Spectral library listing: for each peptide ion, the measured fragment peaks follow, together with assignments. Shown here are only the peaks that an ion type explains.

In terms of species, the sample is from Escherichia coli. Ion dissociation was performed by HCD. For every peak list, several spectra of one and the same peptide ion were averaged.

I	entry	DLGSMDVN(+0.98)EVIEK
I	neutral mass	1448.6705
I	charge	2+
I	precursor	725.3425
         m/z    rel. int.          ion
--------------------------------------
     102.055            6   E immonium
     104.053           17   M immonium
     129.102           20        y1-18
     130.086            8        y1-17
     147.113           18           y1
     201.123          100           a2
     229.118           34           b2
     258.145            7           a3
     276.155            5           y2
     286.140           16           b3
     355.162            5        b4-18
     373.170            7           b4
     389.239            9           y3
     391.129            3     int GSMD
     488.309            6           y4
     732.374           10           y6
     831.445           10           y7
     946.469           18           y8
    1077.512           12           y9
    1164.547            4          y10
    1221.564           19          y11
$$$$
Certainty: 99%

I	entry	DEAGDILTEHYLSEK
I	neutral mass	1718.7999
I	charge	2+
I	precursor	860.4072
         m/z    rel. int.          ion
--------------------------------------
     101.071            3    int AG-28
     102.055            7   E immonium
     110.071           27   H immonium
     129.066            6       int AG
     129.102           15        y1-18
     130.087           11        y1-17
     136.076           10   Y immonium
     147.113           20           y1
     173.092            5    int EA-28
     183.077            3    int EA-18
     197.129            4    int LT-18
     199.181            6    int IL-28
     201.087            3       int EA
     201.124            7       int LS
     215.140            5       int LT
     217.082           73           a2
     227.176            4       int IL
     229.119            5       int DI
     244.093           29      int AGD
     245.077          100           b2
     249.099            8    int EH-18
     258.109            4      int EAG
     258.145           10        y2-18
     267.109            9       int EH
     273.136            5    int HY-28
     276.156            5           y2
     286.141            5      int GDI
     298.104            4        b3-18
     301.129           10       int HY
     316.114           18           b3
     355.126            7        b4-18
     357.178            5     int AGDI
     363.188           18           y3
     368.157           16      int TEH
     373.135            9           b4
     414.215            5      int HYL
     430.171            8      int EHY
     470.152            8        b5-18
     476.272           13           y4
     481.242            9     int LTEH
     488.163           21           b5
     501.247            3     int HYLS
     531.220           13     int TEHY
     543.257            3     int EHYL
     573.255            3           a6
     601.249            4           b6
     639.335           18           y5
     738.380            3        y13^2
     758.389            6        y6-18
     776.394           18           y6
     887.429            3        y7-18
     905.437            8           y7
     988.478            3        y8-18
    1006.485           18           y8
    1101.557            3        y9-18
    1119.570           16           y9
    1232.663            4          y10
    1347.686            3          y11
    1404.711            5          y12
$$$$
Certainty: 99%

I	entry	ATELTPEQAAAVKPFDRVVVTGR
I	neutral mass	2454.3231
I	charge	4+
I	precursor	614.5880
         m/z    rel. int.          ion
--------------------------------------
     171.114           12       int AV
     173.093           26           b2
     175.120           16           y1
     183.114            9    int VT-18
     187.145            9    int LT-28
     197.130           13    int LT-18
     199.109           28       int TP
     201.125            8       int VT
     203.104            8    int TE-28
     209.094            5    int PE-18
     213.088            9    int TE-18
     215.140           31       int LT
     225.125            8    int EL-18
     227.104           32       int PE
     231.099           14       int TE
     243.135           15       int EL
     284.126           47        b3-18
     302.137           20           b3
     328.153            4      int TPE
     355.163           31      int PEQ
     393.753           13         y7^2
     426.200           11     int PEQA
     498.256            8        b5-18
     516.270            5           b5
     572.002            8        y16^3
     573.328           34        y10^2
     637.377           21        y11^2
     647.365          100        y18^3
     675.370           11        b19^3
     681.048           41        y19^3
     686.911           25        y12^2
     722.429           42        y13^2
     757.948           59        y14^2
     793.467           56        y15^2
     848.984           12     y16-17^2
     857.495           48        y16^2
     922.018           24        y17^2
     970.546           40        y18^2
$$$$
Certainty: 99%

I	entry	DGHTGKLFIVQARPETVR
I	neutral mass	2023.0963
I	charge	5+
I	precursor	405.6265
         m/z    rel. int.          ion
--------------------------------------
     158.093            4        y1-17
     173.130            4    int TV-28
     175.120           23           y1
     183.114            9    int TV-18
     186.125            3       int GK
     195.089            3       int GH
     201.124            2       int TV
     274.189            4           y2
     292.106            2        b3-18
     301.171            6         y5^2
     310.116            8           b3
     346.182            5      b7-18^2
     355.187            3         b7^2
     375.238            8           y3
     379.221            3         y6^2
     400.259            3     int TGKL
     411.163            5           b4
     414.737           51         y7^2
     419.719            3      b8-18^2
     428.722           16         b8^2
     469.765           12      y8-18^2
     470.258           51      y8-17^2
     476.256            9      b9-18^2
     478.770          100         y8^2
     485.268           11         b9^2
     504.278            2           y4
     528.305           20         y9^2
     583.320            2        y5-18
     596.281            6           b6
     601.334           18           y5
     691.357            6        b7-18
     709.366            9           b7
     838.430            3        b8-18
     856.435           11           b8
$$$$
Certainty: 99%

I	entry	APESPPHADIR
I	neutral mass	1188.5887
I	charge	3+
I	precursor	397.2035
         m/z    rel. int.          ion
--------------------------------------
      84.045            6 E-18 immonium
      86.097           22 L/I immonium
      88.040            3   D immonium
     102.055            5   E immonium
     110.072           57   H immonium
     112.087            2 R-17 immonium
     141.102           27           a2
     157.097           17    int SP-28
     158.092            2        y1-17
     169.097           12           b2
     175.119           18           y1
     181.108            6    int HA-28
     185.092           10       int SP
     189.087            4    int ES-28
     195.113            3       int PP
     199.071            5    int ES-18
     199.108           27    int PE-28
     209.103           17       int HA
     217.082            3       int ES
     227.102           19       int PE
     235.119            4       int PH
     271.176            3        y2-17
     288.203          100           y2
     306.166            5         y5^2
     324.130            3      int HAD
     354.693            8         y6^2
     373.524            9        y10^3
     421.182            5     int PHAD
     446.735            6         y8^2
     474.267           20           y4
     502.249            5      y9-18^2
     508.240            5        b10^2
     518.235           17    int PPHAD
     611.325           14           y5
     708.378           34           y6
     805.430           10           y7
     892.463            4           y8
$$$$
Certainty: 99%

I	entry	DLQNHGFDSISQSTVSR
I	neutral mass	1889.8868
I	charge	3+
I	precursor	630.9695
         m/z    rel. int.          ion
--------------------------------------
     158.093            3        y1-17
     169.098            4    int VS-18
     175.119           16           y1
     187.108            3       int VS
     229.118            8           b2
     242.150            4       int LQ
     245.126            7        y2-17
     262.151           11           y2
     330.177            7      y6-18^2
     344.197            3        y3-17
     361.220           12           y3
     374.187            4      y7-17^2
     462.268           23           y4
     498.713            5      b9-18^2
     507.716            6         b9^2
     531.292            5        y5-18
     549.300           70           y5
     580.286            5           a5
     608.278            9           b5
     659.345            5        y6-18
     660.333           13        y6-17
     665.301            6           b6
     677.359           33           y6
     746.383           11        y7-18
     747.369           12        y7-17
     764.390          100           y7
     784.372            3           a7
     812.364           10           b7
     823.384            3     y15-17^2
     877.476            5           y8
     910.371            4        b8-17
     927.396           20           b8
     964.510            3           y9
     996.418           42        b9-18
    1014.428           40           b9
    1099.516            3          a10
    1109.502            9       b10-18
    1127.517            5          b10
    1196.532            5       b11-18
$$$$
Certainty: 99%